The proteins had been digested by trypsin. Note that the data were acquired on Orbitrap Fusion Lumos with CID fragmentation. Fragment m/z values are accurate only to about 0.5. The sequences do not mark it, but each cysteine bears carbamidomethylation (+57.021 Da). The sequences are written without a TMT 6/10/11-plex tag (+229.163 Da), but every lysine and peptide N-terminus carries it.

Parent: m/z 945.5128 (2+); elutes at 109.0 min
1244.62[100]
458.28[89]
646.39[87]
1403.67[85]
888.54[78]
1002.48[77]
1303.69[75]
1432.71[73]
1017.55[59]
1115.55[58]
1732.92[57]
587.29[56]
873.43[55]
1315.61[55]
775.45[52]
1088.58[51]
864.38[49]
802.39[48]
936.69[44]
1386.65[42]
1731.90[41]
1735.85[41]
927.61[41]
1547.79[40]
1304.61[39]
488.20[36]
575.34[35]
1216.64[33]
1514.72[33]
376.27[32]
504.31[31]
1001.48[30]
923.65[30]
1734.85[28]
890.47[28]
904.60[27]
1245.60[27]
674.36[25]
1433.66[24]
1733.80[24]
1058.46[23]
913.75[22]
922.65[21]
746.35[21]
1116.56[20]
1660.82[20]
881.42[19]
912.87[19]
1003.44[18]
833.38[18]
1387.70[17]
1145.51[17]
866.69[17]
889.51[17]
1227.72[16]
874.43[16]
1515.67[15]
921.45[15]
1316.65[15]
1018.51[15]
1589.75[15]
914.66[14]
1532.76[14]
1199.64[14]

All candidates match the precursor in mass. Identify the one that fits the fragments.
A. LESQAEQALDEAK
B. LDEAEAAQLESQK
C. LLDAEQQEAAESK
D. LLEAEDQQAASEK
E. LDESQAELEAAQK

Answer: E (LDESQAELEAAQK).

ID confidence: 99%
Peaks accounted for: y1+ 376.27; y2+ 504.31; y3+ 575.34; y4+ 646.39; y5+ 775.45; y6+ 888.54; y7+ 1017.55; y8+ 1088.58; y9+ 1216.64; y10+ 1303.69; y11+ 1432.71; y12+ 1547.79; b2+ 458.28; b3+ 587.29; b4+ 674.36; b5+ 802.39; b6+ 873.43; b7+ 1002.48; b8+ 1115.55; b9+ 1244.62; b10+ 1315.61; b11+ 1386.65; b12+ 1514.72; y9-NH3+ 1199.64; p-H2O++ 936.69; b6+ iso1 874.43; y6+ iso1 889.51; b7+ iso1 1003.44; y7+ iso1 1018.51; b8+ iso1 1116.56; b9+ iso1 1245.60; y10+ iso1 1304.61; b10+ iso1 1316.65; b11+ iso1 1387.70; y11+ iso1 1433.66; b12+ iso1 1515.67